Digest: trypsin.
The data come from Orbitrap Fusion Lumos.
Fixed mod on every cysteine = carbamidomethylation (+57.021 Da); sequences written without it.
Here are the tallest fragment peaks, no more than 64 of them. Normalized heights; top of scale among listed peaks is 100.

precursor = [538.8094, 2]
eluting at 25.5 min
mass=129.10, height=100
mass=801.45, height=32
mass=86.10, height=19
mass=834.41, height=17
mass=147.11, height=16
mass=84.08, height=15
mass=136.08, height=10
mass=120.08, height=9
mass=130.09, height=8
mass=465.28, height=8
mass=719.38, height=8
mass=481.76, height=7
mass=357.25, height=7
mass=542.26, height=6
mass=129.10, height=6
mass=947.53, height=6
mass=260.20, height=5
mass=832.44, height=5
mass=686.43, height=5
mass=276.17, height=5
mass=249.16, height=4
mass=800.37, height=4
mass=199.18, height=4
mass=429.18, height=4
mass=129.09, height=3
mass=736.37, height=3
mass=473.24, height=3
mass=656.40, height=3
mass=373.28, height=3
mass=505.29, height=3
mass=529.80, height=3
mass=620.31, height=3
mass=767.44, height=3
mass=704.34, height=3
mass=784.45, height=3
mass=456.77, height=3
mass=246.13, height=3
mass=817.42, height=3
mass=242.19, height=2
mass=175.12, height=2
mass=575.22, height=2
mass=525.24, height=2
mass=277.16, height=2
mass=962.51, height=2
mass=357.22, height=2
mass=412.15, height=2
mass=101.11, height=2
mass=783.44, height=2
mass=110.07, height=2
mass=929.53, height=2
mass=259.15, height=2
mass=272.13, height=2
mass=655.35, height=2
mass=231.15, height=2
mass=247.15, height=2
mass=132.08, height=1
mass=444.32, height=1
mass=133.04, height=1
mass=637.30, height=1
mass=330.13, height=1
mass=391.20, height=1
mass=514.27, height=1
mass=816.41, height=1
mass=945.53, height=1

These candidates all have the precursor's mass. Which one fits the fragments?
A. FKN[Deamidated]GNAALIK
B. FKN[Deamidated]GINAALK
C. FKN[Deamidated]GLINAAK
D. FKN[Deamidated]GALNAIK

Which one? A, FKN[Deamidated]GNAALIK. Series b and y, matched ions: 11 for A, 9 for B, 7 for C and 9 for D.

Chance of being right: 99%
Peak labels: 84.08 imm K-NH3; 86.10 imm L/I; 101.11 imm K; 120.08 imm F; 129.10 y1-H2O; 130.09 y1-NH3; 147.11 y1; 242.19 y2-H2O; 259.15 b2-NH3; 260.20 y2; 276.17 b2; 373.28 y3; 391.20 b3; 444.32 y4; 456.77 y9-NH3++; 465.28 y9++; 529.80 prec-H2O++; 686.43 y7; 704.34 b7; 801.45 y8; 817.42 b8